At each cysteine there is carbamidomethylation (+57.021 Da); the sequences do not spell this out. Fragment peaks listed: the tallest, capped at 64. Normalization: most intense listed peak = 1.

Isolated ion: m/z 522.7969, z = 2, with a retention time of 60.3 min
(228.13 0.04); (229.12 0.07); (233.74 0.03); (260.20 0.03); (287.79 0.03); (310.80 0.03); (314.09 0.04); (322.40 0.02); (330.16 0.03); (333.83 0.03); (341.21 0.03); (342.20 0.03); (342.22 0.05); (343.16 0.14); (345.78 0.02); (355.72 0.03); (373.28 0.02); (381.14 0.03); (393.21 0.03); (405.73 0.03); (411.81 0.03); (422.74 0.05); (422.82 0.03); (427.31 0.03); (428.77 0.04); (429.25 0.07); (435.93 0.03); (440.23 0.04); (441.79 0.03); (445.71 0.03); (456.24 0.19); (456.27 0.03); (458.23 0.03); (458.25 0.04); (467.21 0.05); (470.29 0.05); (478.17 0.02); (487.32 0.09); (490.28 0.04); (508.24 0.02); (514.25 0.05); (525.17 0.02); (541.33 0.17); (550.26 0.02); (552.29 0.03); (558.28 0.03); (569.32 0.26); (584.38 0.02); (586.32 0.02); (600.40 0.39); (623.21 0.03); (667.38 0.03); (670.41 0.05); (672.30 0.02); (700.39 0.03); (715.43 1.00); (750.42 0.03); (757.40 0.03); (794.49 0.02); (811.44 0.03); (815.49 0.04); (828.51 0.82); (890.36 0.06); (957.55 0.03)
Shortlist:
1) SEIDLNLIK: 0.99
PTMs: none | Elemental formula: C46H81N11O16 | Calculated mass: 1043.5863 Da | Mass error: -6.7 ppm | Matched intensity: 59% | Backbone bonds with an ion: 7 of 8 | Order not shown by the fragments: I8-K9
Assignments:
260.20 → y2+
373.28 → y3+
487.32 → y4+
600.40 → y5+
715.43 → y6+
828.51 → y7+
957.55 → y8+
330.16 → b3+
558.28 → b5+
470.29 → y4-NH3+
228.13 → internal LN
341.21 → internal LNL
342.20 → internal IDL
343.16 → internal DLN
456.24 → internal IDLN

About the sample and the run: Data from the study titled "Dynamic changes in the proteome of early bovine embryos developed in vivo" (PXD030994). Sample species: Bos taurus. The digesting enzyme was trypsin. Instrument = timsTOF Pro.